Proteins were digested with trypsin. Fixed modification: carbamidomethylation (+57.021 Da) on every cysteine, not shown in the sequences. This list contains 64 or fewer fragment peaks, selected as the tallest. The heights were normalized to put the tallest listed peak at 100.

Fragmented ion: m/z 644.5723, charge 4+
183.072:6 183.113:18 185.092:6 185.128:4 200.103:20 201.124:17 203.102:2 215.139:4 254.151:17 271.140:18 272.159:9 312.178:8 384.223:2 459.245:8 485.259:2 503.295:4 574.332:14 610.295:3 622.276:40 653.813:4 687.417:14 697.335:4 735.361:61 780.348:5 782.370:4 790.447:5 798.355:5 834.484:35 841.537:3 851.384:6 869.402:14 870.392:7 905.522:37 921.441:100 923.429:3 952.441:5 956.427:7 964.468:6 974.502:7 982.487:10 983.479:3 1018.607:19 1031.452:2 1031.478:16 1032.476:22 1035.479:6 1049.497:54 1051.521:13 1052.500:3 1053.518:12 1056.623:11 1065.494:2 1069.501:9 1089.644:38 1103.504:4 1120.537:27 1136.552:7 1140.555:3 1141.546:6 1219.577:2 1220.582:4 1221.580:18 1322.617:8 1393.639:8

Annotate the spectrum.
[(312.178, "y2"), (459.245, "y3"), (622.276, "y4"), (735.361, "y5"), (921.441, "y6"), (1049.497, "y7"), (1120.537, "y8"), (1221.580, "y9"), (1322.617, "y10"), (697.335, "y11 2+"), (201.124, "b2"), (272.159, "b3"), (982.487, "b9"), (1069.501, "b10"), (1032.476, "y7-NH3"), (1103.504, "y8-NH3"), (183.113, "b2-H2O"), (254.151, "b3-H2O"), (964.468, "b9-H2O"), (185.092, "internal TT-H2O"), (185.128, "internal AL"), (200.103, "internal AQ"), (203.102, "internal TT"), (215.139, "internal LT")]

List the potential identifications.
LSALTETHESIATTAQWIM(diox)FHR, probability 90%

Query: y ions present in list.
y2, y3, y4, y5, y6, y7, y8, y9, y10 and y11.

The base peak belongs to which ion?
The ion at m/z 921.441 is y6, corresponding to the last 6 residues (WIMFHR), charge 1+.

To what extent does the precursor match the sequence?
m/z (calc) = 644.5707; error = +2.5 ppm.

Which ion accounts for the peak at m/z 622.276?
The peak at m/z 622.276 is the ion y4, which here means the last 4 residues (MFHR), charge 1+.